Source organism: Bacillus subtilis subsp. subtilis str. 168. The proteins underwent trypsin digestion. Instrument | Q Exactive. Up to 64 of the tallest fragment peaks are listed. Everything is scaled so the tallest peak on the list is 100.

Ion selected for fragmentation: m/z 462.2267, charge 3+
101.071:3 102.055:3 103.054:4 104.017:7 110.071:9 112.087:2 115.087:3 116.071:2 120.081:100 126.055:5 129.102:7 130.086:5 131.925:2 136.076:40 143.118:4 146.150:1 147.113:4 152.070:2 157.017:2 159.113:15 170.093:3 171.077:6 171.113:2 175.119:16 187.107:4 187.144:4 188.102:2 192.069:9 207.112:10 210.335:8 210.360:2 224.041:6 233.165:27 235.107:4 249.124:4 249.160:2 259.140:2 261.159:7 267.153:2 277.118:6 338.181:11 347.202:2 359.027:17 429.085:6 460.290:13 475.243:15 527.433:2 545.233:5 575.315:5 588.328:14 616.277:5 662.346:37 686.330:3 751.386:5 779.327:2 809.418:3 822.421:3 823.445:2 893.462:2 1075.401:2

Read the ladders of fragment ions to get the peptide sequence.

With a charge of 3+, the precursor at m/z 462.2267 amounts to 1383.658 Da as a neutral molecule.

Series: y; read from: C-terminus; start: water plus a proton (19.018):
y1 175.119: +156.101 = R
y2 338.181: +163.062 = Y
y3 475.243: +137.062 = H
y4 588.328: +113.085 = L/I
y5 751.386: +163.058 = Y
y6 822.421: +71.035 = A
y7 893.462: +71.041 = A
Difference between MH+ and the last y ion: 491.20 = an unread stretch

These singly charged ions give only part of the sequence: [491.20]AAYLHYR. Mass does not tell L from I, so L stands for either.

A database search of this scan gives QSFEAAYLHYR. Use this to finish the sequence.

491.20 = QSFE (calculated 491.202)
The peptide's calculated mass is 1383.657 Da.

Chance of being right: 99%
Fragment assignments: 120.081 = imm F, 136.076 = imm Y, 175.119 = y1, 475.243 = y3, 588.328 = y4, 338.181 = y2, 207.112 = internal-SF-28, 110.071 = imm H, 277.118 = internal-FE, 751.386 = y5, 616.277 = b6-18, 545.233 = b5-18, 235.107 = internal-SF, 249.124 = internal-FE-28, 102.055 = imm E, 101.071 = a1, 822.421 = y6, 779.327 = b7-18, 188.102 = a2, 893.462 = y7, 112.087 = imm R-17